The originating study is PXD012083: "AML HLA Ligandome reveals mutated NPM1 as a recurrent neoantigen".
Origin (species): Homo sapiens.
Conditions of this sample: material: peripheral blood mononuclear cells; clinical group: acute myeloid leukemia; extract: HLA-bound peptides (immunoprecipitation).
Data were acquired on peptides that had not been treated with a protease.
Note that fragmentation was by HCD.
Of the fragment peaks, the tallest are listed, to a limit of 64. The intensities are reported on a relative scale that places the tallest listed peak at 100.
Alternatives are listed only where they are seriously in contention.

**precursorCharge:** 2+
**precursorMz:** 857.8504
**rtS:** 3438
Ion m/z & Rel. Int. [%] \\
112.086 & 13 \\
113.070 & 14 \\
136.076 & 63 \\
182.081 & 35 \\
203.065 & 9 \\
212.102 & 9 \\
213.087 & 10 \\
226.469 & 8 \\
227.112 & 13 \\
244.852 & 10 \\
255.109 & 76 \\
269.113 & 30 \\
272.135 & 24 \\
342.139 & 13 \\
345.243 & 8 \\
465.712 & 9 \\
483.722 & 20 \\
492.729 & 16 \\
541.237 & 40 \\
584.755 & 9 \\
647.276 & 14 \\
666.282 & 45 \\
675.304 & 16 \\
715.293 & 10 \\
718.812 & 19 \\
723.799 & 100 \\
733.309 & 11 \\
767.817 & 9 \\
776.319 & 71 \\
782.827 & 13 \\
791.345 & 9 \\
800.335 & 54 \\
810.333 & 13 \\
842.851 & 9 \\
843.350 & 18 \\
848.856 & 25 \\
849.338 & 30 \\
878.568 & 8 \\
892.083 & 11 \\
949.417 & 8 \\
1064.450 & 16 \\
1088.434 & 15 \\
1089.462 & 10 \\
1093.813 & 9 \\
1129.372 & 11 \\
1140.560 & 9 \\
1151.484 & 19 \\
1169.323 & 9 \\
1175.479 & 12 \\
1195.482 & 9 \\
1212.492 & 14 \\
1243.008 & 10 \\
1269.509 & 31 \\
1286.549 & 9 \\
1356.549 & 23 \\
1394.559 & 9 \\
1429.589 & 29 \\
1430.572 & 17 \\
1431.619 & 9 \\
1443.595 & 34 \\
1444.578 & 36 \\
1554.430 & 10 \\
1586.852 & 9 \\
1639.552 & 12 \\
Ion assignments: 182.081 [y1]; 269.113 [y2]; 1212.492 [y10]; 1269.509 [y11]; 1356.549 [y12]; 800.335 [y14++]; 272.135 [b2]; 647.276 [b7]; 810.333 [b8]; 483.722 [b9++]; 541.237 [b10++]; 584.755 [b11++]; 666.282 [b12++]; 723.799 [b13++]; 791.345 [y14-H2O++]; 255.109 [b2-NH3]; 342.139 [b3-NH3]; 949.417 [b9-NH3]; 1064.450 [b10-NH3]; 1151.484 [b11-NH3]; 1429.589 [b13-NH3]; 715.293 [b13-NH3++]; 848.856 [precursor-H2O++]; 849.338 [precursor-NH3++]; 203.065 [int(DS)]; 112.086 [immonium R-NH3]; 136.076 [immonium Y]
Leading candidate: DRSSGGSYRDSYDSY (prob. 0.99)
Formula: C70H99N21O30 | Mass error: -0.2 ppm | Matched intensity: 60% | Backbone bonds with an ion: 13 of 14 | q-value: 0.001 | Protein's organism: Homo sapiens | Precursor neutral mass: 1713.686 Da | Order not fixed by the main ion series: G6-S7